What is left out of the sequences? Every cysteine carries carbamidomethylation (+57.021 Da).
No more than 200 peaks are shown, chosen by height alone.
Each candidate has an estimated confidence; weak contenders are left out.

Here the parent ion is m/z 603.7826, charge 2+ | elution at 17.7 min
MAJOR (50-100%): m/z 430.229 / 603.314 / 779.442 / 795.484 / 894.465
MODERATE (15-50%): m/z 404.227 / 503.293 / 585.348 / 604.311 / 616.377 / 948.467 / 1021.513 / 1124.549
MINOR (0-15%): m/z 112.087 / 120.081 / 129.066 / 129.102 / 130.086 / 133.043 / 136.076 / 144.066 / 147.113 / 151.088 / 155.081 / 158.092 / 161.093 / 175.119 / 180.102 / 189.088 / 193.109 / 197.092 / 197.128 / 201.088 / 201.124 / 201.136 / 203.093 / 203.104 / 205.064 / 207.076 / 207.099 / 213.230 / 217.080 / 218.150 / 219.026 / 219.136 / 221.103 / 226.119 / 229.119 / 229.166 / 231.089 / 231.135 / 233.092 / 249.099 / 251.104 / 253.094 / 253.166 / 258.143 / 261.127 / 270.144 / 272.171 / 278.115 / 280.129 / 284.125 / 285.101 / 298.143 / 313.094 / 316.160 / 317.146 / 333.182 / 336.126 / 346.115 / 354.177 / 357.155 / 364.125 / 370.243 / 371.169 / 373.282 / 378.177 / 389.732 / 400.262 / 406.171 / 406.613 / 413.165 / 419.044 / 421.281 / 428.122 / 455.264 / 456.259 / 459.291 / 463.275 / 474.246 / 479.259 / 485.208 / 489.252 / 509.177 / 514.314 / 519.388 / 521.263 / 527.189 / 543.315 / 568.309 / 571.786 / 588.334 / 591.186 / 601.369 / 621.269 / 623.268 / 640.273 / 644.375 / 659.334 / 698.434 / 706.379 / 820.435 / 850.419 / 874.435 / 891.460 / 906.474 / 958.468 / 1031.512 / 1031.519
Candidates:
- [Formyl]-M[Oxidation]HDYLVATGR	probable, 90%
Molecular formula: C51H79N15O17S | Theoretical neutral mass: 1205.5499 Da | Precursor error: +0.6 ppm | Matched intensity: 34% | Bonds covered: 7 of 9 | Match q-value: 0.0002 | Protein: Aconitate hydratase, mitochondrial (CHLRE_01g042750v5, A0A2K3E7I5) | Location: 344-353 | Species: Chlamydomonas reinhardtii | Order taken from the database: A7-G9
Annotation: Imm-R-NH3 112.087, Imm-Y 136.076, y1-NH3 158.092, y1 175.119, b2-CH4SO 249.099, a2 285.101, b2 313.094, y3-NH3 316.160, b3-CH4SO 364.125, y4 404.227, b3 428.122, y5 503.293, b4-CH4SO 527.189, prec-CH4SO++ 571.786, b4 591.186, y6 616.377, b5-CH4SO 640.273, y7 779.442, y8 894.465, y9 1031.519

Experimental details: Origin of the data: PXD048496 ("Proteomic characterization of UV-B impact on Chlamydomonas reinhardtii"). The sample was obtained from Chlamydomonas reinhardtii. Protease used: trypsin. Instrument for these spectra: Q Exactive HF.